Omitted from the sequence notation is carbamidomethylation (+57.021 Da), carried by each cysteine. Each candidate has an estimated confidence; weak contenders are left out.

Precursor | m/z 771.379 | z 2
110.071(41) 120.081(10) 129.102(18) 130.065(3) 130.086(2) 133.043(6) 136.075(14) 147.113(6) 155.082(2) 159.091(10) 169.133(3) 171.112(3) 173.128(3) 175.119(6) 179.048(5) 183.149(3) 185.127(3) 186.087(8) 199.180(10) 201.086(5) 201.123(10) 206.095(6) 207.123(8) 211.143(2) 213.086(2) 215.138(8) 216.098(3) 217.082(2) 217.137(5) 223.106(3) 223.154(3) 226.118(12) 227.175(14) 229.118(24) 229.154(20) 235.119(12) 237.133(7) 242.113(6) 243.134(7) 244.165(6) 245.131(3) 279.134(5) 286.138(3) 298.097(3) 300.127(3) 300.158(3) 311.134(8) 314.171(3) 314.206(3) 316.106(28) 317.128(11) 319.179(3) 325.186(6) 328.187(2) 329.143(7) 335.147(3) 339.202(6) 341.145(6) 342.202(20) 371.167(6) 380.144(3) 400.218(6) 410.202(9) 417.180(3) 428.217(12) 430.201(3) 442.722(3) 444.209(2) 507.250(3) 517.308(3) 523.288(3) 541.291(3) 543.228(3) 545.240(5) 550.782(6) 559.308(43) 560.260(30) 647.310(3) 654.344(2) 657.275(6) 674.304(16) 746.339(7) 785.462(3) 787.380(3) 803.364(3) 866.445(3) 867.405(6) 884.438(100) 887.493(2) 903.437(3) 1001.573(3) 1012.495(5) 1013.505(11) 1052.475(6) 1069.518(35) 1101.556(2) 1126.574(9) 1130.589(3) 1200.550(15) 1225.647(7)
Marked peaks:
Imm-C(cam): 133.043
y1: 175.119
a2: 201.123
b2: 229.118
a3: 314.206
int. MGQ: 317.128
int. PIN: 325.186
y2: 335.147
int. QPI: 339.202
b3: 342.202
int. DIMG: 417.180
y7++: 442.722
y4-NH3: 543.228
y4: 560.260
y5-NH3: 657.275
y5: 674.304
y6: 787.380
y7-NH3: 867.405
y7: 884.438
y8: 1012.495
y9: 1069.518
y10: 1200.550
Peptide: LDIMGQPINPQCR [0.99]
Mods: only the fixed ones; Protein's organism: Homo sapiens; Order taken from the database: L1-D2, P10-Q11

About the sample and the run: Organism(s): Homo sapiens. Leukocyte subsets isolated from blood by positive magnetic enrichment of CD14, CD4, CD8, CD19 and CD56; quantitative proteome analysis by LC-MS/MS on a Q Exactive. Dissociation method: HCD.